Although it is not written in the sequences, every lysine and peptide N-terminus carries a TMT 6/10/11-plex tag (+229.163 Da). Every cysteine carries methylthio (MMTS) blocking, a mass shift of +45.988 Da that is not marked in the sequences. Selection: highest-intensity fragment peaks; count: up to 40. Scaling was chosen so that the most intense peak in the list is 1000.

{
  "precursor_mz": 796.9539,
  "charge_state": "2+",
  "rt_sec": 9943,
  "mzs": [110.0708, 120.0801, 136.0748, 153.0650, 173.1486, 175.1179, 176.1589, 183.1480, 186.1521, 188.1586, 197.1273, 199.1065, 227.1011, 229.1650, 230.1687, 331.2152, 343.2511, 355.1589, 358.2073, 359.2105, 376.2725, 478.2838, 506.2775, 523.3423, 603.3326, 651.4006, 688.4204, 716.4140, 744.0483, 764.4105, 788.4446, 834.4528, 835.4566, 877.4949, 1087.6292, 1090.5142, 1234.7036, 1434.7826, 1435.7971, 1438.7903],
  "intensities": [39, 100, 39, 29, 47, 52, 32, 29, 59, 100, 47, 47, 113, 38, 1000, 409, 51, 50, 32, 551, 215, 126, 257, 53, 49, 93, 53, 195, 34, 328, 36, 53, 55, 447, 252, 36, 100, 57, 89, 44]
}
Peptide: EFPIPEQFK [very high, 99%]
PTMs: only the fixed ones
Theoretical neutral mass: 1591.9016 Da
Cleavages seen: 7 of 8
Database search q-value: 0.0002
Residues the ladder does not order: P5-E6
Ion assignments:
* 230.1687 = intact tag
* 359.2105 = b1+
* 877.4949 = y5+
* 331.2152 = a1+
* 506.2775 = b2+
* 1087.6292 = y7+
* 376.2725 = y1+
* 716.4140 = b4+
* 478.2838 = a2+
* 227.1011 = internal-PE
* 1234.7036 = y8+
* 120.0801 = F immonium
* 651.4006 = y3+
* 688.4204 = a4+
* 523.3423 = y2+
* 355.1589 = internal-PEQ
* 603.3326 = b3+
* 199.1065 = internal-PE-CO
* 788.4446 = parent-NH3++

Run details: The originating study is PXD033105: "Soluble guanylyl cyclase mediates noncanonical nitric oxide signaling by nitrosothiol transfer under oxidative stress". Species in the dataset: Mus musculus and Rattus norvegicus. The peptides come from proteins digested with trypsin. Spectra from Q Exactive HF.